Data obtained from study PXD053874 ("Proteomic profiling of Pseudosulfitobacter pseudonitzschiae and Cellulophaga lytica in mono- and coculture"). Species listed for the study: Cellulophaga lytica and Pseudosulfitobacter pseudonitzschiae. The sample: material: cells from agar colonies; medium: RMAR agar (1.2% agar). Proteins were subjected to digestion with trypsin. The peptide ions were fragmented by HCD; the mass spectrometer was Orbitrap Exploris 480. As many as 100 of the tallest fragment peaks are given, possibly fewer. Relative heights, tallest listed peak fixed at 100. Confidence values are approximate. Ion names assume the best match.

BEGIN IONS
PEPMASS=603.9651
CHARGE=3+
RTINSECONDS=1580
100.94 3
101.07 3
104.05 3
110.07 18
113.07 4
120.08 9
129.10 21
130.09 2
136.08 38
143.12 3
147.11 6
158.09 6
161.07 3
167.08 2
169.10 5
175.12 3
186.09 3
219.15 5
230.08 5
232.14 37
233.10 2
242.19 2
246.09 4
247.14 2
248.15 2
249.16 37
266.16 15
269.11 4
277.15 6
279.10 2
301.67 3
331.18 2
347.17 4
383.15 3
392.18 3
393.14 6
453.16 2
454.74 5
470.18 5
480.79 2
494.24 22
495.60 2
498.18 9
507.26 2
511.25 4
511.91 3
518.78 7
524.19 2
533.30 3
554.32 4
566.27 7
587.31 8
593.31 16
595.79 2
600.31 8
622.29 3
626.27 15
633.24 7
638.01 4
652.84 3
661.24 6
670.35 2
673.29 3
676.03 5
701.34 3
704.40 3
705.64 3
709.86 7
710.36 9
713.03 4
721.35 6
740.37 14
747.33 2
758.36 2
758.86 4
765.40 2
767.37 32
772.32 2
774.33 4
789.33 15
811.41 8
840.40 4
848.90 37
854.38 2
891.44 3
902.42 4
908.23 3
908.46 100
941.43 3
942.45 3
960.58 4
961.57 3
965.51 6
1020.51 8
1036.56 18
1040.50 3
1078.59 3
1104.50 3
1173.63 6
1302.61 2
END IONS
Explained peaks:
y8: 908.46
imm. Y: 136.08
a2: 249.16
y2: 232.14
y14²⁺: 848.90
y13²⁺: 767.37
y4: 494.24
imm. H: 110.07
y9: 1036.56
y5: 593.31
internal HK: 266.16
y6: 740.37
y12²⁺ 13C: 710.36
internal DNMH: 498.18
imm. F: 120.08
y7: 811.41
y10²⁺: 587.31
y14³⁺: 566.27
y12²⁺: 709.86
y9²⁺: 518.78
b2: 277.15
internal YDN: 393.14
y1-NH3: 158.09
y10: 1173.63
internal FV-CO: 219.15
internal DN: 230.08
y8²⁺: 454.74
internal PA: 169.10
y3: 347.17
b6: 774.33
y13-NH3²⁺: 758.86
b7: 902.42
y14-NH3²⁺: 840.40
internal NM: 246.09
internal NMHK: 511.25
internal MH: 269.11
y13³⁺: 511.91
y11²⁺: 652.84
internal NMH: 383.15
y1: 175.12
imm. M: 104.05
b3: 392.18
y8-NH3: 891.44
y12-NH3²⁺: 701.34
internal FV: 247.14
y13-H2O²⁺: 758.36
internal YD: 279.10
Candidate peptides:
- IYDNMHKPAFVFDGR | 99%
Mods: none
Chemical formula: C83H120N22O22S
Monoisotopic mass: 1808.8668 Da
Precursor mass error: +3.7 ppm
Cleavages seen: 14 of 14
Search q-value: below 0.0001
Stretches of unproven order: none